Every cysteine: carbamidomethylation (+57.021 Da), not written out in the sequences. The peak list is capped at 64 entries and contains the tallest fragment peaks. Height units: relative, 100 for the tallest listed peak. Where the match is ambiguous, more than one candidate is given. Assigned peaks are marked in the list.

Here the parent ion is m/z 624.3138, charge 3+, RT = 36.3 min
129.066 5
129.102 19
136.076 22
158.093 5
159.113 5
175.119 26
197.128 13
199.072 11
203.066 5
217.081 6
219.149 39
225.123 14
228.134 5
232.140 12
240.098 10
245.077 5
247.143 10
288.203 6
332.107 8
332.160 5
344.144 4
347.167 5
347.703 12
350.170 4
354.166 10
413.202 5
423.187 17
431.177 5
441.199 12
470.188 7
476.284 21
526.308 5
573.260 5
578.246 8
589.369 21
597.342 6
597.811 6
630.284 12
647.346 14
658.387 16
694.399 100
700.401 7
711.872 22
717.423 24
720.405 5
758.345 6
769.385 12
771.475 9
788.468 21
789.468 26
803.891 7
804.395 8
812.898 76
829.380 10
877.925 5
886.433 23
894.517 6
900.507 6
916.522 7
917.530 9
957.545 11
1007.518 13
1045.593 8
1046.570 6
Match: unknown

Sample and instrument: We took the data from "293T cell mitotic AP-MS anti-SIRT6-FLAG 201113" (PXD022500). Sample origin: Homo sapiens. Recorded for this sample: strain: HEK293T; material: cells; treatment: paclitaxel (mitotic arrest); time: mitosis; medium: DMEM with 10% fetal bovine serum; extract: anti-FLAG immunoprecipitation, in-gel digest. Proteolysis was carried out with trypsin. Run on Q Exactive HF, fragmented with HCD.